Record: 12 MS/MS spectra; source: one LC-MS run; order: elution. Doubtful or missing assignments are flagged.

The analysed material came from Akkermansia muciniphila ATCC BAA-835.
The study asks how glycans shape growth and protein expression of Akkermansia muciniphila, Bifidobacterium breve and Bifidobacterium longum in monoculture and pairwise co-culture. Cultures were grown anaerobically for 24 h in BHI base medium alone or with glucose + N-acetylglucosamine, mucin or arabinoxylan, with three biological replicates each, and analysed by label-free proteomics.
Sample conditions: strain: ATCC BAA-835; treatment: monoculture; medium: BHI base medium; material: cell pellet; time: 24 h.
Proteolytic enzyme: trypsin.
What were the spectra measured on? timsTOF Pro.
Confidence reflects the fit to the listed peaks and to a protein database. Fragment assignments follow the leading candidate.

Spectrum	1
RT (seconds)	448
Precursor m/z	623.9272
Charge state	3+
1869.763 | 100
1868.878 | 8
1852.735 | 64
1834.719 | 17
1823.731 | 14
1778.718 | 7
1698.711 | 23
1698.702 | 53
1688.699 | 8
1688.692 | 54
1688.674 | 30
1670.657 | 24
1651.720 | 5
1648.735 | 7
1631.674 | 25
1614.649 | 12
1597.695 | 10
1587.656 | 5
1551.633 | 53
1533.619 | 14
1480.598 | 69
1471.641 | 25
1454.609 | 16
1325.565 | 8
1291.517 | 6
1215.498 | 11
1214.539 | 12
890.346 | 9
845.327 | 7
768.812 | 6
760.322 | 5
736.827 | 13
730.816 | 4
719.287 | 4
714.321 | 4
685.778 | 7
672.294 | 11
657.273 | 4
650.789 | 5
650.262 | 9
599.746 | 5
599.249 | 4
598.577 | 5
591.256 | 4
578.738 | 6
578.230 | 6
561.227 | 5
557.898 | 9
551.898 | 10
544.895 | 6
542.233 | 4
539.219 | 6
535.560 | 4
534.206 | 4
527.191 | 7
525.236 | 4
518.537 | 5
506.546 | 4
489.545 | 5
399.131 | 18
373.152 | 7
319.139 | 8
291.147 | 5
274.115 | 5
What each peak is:
291.147	a3
319.139	b3
373.152	b4-NH3
399.131	y3
527.191	y4
561.227	b6-NH3
578.230	y9^2
672.294	b12^2
890.346	y7
1214.539	b11
1325.565	b12-H2O
1454.609	b13-NH3
1471.641	b13
1480.598	y12
1533.619	y13-H2O
1551.633	y13
1614.649	b14-NH3
1631.674	b14
1688.699	b15
1698.711	y14
1869.763	precursor
Best hit: GNFASTHQHPHEQC(+57.02)GY - 99%
PTMs: carbamidomethylation on C14; Precursor mass error: -2.7 ppm; Intensity explained: 48%; Order not fixed by the main ion series: G1-N2, S5-H7, Q8-H9, P10-H11

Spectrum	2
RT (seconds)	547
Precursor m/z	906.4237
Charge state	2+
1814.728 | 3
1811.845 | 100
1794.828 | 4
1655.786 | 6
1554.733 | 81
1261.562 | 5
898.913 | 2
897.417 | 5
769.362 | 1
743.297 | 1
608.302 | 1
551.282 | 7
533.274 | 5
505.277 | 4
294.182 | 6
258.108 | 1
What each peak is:
258.108	b2
294.182	int PPV
533.274	b5-H2O
551.282	b5
769.362	y16-NH3^2
897.417	precursor-H2O^2
1261.562	y13
1554.733	y16
1811.845	precursor
Best hit: EQPPVPSSETGQENAGGK - 60%

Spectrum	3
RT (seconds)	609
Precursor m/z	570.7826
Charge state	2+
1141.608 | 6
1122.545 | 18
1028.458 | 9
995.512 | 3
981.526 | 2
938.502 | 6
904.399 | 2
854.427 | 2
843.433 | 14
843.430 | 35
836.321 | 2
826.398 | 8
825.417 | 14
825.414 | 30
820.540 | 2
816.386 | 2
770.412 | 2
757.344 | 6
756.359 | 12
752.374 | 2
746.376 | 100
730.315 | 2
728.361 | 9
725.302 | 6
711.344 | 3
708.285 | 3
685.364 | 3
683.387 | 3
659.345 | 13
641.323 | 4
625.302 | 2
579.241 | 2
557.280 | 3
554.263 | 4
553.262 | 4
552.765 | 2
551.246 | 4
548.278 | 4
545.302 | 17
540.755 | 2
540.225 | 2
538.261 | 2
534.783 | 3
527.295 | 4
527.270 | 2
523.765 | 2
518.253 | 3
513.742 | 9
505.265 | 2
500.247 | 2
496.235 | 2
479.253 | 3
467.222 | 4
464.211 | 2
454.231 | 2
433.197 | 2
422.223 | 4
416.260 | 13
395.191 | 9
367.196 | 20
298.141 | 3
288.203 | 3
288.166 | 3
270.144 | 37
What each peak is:
270.144	a3
288.203	y2
298.141	b3
367.196	a4
395.191	b4
416.260	y3
422.223	y7^2
464.211	b5-H2O
527.270	y9^2
527.295	y4-H2O
545.302	y4
579.241	b6-NH3
659.345	y5
708.285	b7-NH3
725.302	b7
728.361	y6-H2O
746.376	y6
825.417	y7-H2O
826.398	y7-NH3
843.433	y7
938.502	y8-H2O
Best hit: SD(-18.01)IPSNEQIR - 50%; alternatively S(-18.01)DIPSNEQIR - 20%

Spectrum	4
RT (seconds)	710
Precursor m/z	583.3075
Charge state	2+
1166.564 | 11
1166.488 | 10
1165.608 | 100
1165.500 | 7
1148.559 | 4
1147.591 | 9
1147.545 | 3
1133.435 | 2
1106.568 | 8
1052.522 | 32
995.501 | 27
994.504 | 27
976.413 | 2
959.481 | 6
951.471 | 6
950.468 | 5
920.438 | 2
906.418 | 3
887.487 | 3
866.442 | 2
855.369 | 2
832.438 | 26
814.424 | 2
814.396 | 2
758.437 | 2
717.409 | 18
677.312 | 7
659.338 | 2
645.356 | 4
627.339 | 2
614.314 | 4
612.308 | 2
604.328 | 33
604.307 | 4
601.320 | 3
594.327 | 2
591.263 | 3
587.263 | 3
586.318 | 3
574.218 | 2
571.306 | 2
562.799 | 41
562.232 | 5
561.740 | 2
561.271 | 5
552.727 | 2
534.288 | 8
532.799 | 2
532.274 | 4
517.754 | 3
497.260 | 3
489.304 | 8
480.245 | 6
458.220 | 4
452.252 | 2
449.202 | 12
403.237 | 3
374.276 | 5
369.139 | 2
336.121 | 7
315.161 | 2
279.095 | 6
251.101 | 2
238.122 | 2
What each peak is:
336.121	int GYD
374.276	y3
449.202	b4
458.220	int N(+0.98)DKV
489.304	y4
517.754	y9-H2O^2
586.318	y5-H2O
604.328	y5
677.312	b6
717.409	y6
814.424	y7-H2O
832.438	y7
920.438	b8
995.501	y8
1052.522	y9
1165.608	precursor
Best hit: LGYDIN(+0.98)DKVK - 99%
PTMs: deamidation on N6; Precursor mass error: -1.9 ppm; Intensity explained: 54%; Order not fixed by the main ion series: V9-K10

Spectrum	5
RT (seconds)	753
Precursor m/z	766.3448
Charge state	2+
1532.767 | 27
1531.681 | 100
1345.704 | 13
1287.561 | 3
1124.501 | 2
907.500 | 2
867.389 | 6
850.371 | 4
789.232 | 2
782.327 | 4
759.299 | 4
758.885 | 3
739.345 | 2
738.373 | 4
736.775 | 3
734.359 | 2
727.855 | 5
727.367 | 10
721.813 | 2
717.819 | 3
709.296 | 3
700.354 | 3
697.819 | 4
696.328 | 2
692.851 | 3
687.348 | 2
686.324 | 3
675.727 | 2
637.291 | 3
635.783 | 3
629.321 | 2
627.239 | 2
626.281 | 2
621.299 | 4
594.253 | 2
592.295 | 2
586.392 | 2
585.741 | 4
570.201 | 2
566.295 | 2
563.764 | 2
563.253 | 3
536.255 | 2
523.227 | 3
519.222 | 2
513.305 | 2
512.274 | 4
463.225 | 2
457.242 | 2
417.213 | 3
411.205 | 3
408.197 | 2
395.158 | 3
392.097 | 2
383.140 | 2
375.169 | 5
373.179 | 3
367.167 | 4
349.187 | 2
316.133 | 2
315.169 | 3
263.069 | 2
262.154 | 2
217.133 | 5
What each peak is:
217.133	a2
262.154	y2
349.187	y3
375.169	y7-NH3^2
408.197	b3
536.255	b5
635.783	y12-NH3^2
709.296	y13-NH3^2
717.819	y13^2
850.371	y8-NH3
867.389	y8
1124.501	y11
1287.561	y12
Best hit: PFYGAETASC(+57.02)VSSR - 80%

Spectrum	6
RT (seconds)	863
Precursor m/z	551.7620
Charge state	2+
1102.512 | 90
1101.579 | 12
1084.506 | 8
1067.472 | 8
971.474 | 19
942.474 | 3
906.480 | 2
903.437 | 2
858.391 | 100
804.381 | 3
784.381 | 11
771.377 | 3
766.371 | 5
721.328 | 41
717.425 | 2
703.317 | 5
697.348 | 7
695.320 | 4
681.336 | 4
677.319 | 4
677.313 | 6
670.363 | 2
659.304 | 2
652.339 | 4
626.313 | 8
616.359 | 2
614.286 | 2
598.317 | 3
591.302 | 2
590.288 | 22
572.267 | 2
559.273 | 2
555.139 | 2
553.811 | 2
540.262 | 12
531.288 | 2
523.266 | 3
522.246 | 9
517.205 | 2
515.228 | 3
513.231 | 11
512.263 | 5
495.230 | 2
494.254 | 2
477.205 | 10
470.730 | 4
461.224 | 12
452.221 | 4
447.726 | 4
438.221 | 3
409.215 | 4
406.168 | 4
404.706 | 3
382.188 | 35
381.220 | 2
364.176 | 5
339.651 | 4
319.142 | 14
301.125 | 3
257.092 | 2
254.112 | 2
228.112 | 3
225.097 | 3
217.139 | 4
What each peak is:
217.139	a2
225.097	int SH
319.142	y2
364.176	b3-H2O
382.188	b3
406.168	y3
409.215	int LASH
452.221	b8-H2O^2
461.224	b8^2
477.205	y4
495.230	b4-H2O
513.231	b4
590.288	y5
598.317	a5
626.313	b5
697.348	b6
703.317	y6-H2O
721.328	y6
766.371	b7-H2O
784.381	b7
858.391	y7
903.437	b8-H2O
971.474	y8
1102.512	precursor
Best hit: MLHMLASHY - 99%
PTMs: none; Precursor mass error: -0.5 ppm; Intensity explained: 74%; Order not fixed by the main ion series: none

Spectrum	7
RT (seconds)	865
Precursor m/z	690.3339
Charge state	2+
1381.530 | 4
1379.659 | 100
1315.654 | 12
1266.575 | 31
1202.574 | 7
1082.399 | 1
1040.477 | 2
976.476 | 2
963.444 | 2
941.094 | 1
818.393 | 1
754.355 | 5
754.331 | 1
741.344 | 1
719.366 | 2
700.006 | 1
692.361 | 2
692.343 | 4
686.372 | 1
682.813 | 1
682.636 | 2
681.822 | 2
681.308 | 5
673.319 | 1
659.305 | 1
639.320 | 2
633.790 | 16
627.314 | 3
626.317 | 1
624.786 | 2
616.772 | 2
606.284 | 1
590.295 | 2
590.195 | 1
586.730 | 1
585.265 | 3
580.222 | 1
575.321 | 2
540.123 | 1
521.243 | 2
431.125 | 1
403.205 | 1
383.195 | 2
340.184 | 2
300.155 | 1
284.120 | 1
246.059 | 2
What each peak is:
340.184	b3
585.265	y10^2
624.786	y11-H2O^2
626.317	b6
633.790	y11^2
639.320	y5
681.822	precursor-NH3^2
741.344	b7
754.355	y6
976.476	y9-CH4SO
1040.477	y9
1202.574	y11-CH4SO
1266.575	y11
1379.659	precursor
Best hit: LPEGTQN(+0.98)GM(+15.99)IFR - 65%

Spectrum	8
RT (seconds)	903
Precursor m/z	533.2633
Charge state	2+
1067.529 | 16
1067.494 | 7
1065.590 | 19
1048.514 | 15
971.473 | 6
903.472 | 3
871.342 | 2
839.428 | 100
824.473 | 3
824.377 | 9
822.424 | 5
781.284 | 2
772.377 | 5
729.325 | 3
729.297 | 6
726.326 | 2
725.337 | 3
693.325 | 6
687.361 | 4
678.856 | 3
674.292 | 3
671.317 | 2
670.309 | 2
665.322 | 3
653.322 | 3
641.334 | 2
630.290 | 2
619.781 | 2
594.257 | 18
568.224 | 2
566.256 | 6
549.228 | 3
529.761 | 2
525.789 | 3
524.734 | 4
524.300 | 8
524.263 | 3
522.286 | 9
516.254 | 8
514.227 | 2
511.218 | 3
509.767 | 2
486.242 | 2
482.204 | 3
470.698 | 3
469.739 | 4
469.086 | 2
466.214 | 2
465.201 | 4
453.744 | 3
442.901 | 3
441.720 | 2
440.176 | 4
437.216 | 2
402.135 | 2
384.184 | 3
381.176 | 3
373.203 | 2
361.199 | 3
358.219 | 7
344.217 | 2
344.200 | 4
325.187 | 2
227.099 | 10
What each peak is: none
Best hit: unidentified

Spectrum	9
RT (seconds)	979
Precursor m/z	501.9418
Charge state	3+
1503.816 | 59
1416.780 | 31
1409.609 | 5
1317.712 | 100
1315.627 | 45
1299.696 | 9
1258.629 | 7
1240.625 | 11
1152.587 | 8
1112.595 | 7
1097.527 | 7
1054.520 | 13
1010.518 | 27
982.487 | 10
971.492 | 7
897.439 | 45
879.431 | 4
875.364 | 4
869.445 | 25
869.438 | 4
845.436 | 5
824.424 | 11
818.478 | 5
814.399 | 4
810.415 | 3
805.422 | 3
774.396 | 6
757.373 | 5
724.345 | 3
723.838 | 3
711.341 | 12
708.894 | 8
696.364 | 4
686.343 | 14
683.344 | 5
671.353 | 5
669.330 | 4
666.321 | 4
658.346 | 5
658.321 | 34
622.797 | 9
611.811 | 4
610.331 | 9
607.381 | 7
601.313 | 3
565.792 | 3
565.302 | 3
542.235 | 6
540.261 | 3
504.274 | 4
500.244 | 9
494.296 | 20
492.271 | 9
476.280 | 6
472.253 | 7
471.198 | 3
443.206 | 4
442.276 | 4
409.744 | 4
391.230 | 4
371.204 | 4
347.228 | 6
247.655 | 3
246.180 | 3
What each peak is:
246.180	y2
247.655	y4^2
347.228	y3
371.204	int VRD
409.744	y8^2
442.276	b4
476.280	y4-H2O
494.296	y4
500.244	int VRDE
601.313	y11-NH3^2
607.381	y5
658.346	a6
686.343	b6
708.894	y13^2
818.478	y8
869.445	a9
879.431	b9-H2O
897.439	b9
1010.518	b10
1240.625	b12-H2O
1258.629	b12
1299.696	y12-H2O
1317.712	y12
1416.780	y13
1503.816	precursor
Best hit: SVVRDEAT(-18.01)GLFTVK - 85%
PTMs: dehydration on T8; Precursor mass error: -3.8 ppm; Intensity explained: 59%; Order not fixed by the main ion series: V3-R4, D5-E6, A7-G9, V13-K14

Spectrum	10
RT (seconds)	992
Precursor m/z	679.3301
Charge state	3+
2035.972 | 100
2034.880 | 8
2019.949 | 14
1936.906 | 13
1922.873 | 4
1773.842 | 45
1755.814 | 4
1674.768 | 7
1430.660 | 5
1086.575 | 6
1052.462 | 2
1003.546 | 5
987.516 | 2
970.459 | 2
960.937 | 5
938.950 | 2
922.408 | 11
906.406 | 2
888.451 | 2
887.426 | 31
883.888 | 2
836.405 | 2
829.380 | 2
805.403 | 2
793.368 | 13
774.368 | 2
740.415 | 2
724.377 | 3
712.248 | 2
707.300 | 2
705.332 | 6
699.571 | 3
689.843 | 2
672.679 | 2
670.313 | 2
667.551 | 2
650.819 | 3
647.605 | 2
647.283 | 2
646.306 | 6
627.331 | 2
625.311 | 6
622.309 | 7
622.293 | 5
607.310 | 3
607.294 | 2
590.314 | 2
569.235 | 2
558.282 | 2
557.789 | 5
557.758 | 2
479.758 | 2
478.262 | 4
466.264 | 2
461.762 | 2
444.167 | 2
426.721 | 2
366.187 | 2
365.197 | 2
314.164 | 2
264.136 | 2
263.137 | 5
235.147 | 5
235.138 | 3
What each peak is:
235.147	a2
263.137	b2
314.164	b5^2
478.262	y3
557.789	b9^2
607.310	y4
622.309	b10^2
627.331	b5
646.306	y15^3
650.819	b11^2
705.332	y11^2
740.415	b6
793.368	y6
829.380	y13-NH3^2
836.405	b14^2
887.426	y14^2
922.408	y7
1674.768	y13
1755.814	y14-H2O
1773.842	y14
1936.906	y15
2035.972	precursor
Best hit: VYVQHLM(+15.99)VQEGEELW(+31.99)K - 85%
PTMs: oxidation on M7 and dioxidation on W15; Precursor mass error: -1.8 ppm; Intensity explained: 69%; Order not fixed by the main ion series: Q4-H5, M7-Q9, W15-K16

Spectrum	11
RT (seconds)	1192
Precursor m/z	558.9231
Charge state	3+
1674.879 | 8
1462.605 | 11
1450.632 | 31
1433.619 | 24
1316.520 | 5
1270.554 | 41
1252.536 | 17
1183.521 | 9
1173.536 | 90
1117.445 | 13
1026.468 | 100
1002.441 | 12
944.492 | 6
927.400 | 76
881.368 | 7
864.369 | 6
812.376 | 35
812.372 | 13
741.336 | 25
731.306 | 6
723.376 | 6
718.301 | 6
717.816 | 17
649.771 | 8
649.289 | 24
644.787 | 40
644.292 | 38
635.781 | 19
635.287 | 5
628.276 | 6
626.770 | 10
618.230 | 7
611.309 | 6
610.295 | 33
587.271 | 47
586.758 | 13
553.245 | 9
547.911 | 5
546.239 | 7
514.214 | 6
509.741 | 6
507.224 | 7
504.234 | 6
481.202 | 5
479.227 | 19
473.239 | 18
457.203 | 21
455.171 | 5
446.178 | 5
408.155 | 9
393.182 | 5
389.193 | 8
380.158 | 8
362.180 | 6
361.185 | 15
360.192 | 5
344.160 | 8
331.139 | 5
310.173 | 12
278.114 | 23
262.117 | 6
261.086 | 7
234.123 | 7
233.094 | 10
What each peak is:
234.123	int NF-CO
262.117	int NF
278.114	int YN
310.173	y2
360.192	a3
361.185	int NFV
455.171	int DAMH
473.239	y3
553.245	precursor-NH3^3
587.271	y9^2
610.295	y4
635.287	y10-H2O^2
635.781	y10-NH3^2
644.292	y10^2
741.336	y5
812.376	y6
927.400	y7
1026.468	y8
1173.536	y9
1270.554	y10-NH3
1433.619	y11-NH3
1450.632	y11
Best hit: (-18.01)-EIYNFVDAMHYYK - 65%

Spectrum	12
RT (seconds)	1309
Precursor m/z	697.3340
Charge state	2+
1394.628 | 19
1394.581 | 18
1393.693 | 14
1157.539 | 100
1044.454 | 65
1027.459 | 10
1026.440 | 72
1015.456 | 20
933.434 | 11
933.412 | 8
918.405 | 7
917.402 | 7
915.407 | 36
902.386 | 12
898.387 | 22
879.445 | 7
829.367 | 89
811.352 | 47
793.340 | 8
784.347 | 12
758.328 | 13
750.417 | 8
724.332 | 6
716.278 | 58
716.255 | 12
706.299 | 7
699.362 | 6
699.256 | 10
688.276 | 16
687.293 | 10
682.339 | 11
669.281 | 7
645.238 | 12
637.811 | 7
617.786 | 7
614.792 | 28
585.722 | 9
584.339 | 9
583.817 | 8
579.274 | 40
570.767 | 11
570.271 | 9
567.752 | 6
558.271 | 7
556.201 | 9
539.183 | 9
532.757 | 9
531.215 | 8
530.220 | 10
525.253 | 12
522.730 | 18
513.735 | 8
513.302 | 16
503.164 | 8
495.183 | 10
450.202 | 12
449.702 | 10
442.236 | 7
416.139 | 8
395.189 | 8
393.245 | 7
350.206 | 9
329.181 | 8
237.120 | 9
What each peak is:
237.120	y2
329.181	int LSQ
350.206	y3
416.139	int GDQD
530.220	b6
645.238	b7
699.256	b8-NH3
716.278	b8
811.352	b9-H2O
829.367	b9
898.387	b10-H2O
1026.440	b11-H2O
1044.454	b11
1157.539	b12
Best hit: AASGDQDALSQLAF - 90%
PTMs: none; Precursor mass error: +0.9 ppm; Intensity explained: 47%; Order not fixed by the main ion series: A1-Q6, S10-Q11, A13-F14